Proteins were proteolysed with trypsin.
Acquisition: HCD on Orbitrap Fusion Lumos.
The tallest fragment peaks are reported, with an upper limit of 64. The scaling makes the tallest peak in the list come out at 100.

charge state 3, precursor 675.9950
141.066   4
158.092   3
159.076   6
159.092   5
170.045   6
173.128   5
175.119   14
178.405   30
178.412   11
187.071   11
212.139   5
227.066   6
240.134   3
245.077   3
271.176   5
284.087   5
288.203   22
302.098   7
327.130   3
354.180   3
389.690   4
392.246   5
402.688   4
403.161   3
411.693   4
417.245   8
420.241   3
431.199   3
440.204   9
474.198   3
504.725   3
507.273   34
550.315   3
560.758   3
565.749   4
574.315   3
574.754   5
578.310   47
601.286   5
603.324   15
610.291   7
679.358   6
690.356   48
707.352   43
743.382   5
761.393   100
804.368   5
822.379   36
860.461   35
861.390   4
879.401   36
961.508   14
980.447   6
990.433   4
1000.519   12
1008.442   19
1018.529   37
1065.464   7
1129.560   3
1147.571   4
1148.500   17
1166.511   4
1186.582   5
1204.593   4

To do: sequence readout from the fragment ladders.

In neutral form, the 3+ precursor at m/z 675.9950 has a mass of 2024.963 Da.

y series, read from the C-terminus, starting from water plus a proton (19.018):
y1 175.119: +156.101 = R
y2 288.203: +113.084 = L/I
y3 417.245: +129.042 = E
y4 603.324: +186.079 = W
y5 690.356: +87.032 = S
y6 761.393: +71.037 = A
y7 860.461: +99.068 = V
y8 961.508: +101.047 = T
y9 1018.529: +57.021 = G
y10 1147.571: +129.042 = E
y11 1204.593: +57.022 = G
Last y ion to MH+: 821.38 = residues left unassigned

b ions in order from the N-terminus, measured from a proton (1.007):
b1 392.246: +391.239 = S with the terminal +304.21
b2 507.273: +115.027 = D
b3 578.310: +71.037 = A
b4 707.352: +129.042 = E
b5 822.379: +115.027 = D
b6 879.401: +57.022 = G
b7 1008.442: +129.041 = E
b8 1065.464: +57.022 = G
b9 1166.511: +101.047 = T

The assignment is (tmtpro)-SDAEDGEGTVASWELR, and calculation gives its mass as 2024.961 Da. The masses do not tell L from I, so that choice is not read from the ladders.

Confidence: very high
Annotation: 141.066 is internal GT-H2O | 158.092 is y(1)-NH3 | 159.076 is internal GT | 159.092 is immonium W | 175.119 is y(1) | 187.071 is internal DA | 227.066 is internal ED-H2O | 245.077 is internal ED | 271.176 is y(2)-NH3 | 284.087 is internal EDG-H2O | 288.203 is y(2) | 302.098 is internal EDG | 392.246 is b(1) | 403.161 is internal SWE | 417.245 is y(3) | 474.198 is internal ASWE | 507.273 is b(2) | 550.315 is a(3) | 578.310 is b(3) | 603.324 is y(4) | 679.358 is a(4) | 690.356 is y(5) | 707.352 is b(4) | 743.382 is y(6)-H2O | 761.393 is y(6) | 804.368 is b(5)-H2O | 822.379 is b(5) | 860.461 is y(7) | 861.390 is b(6)-H2O | 879.401 is b(6) | 961.508 is y(8) | 980.447 is a(7) | 990.433 is b(7)-H2O | 1000.519 is y(9)-H2O | 1008.442 is b(7) | 1018.529 is y(9) | 1065.464 is b(8) | 1129.560 is y(10)-H2O | 1147.571 is y(10) | 1148.500 is b(9)-H2O | 1166.511 is b(9) | 1186.582 is y(11)-H2O | 1204.593 is y(11)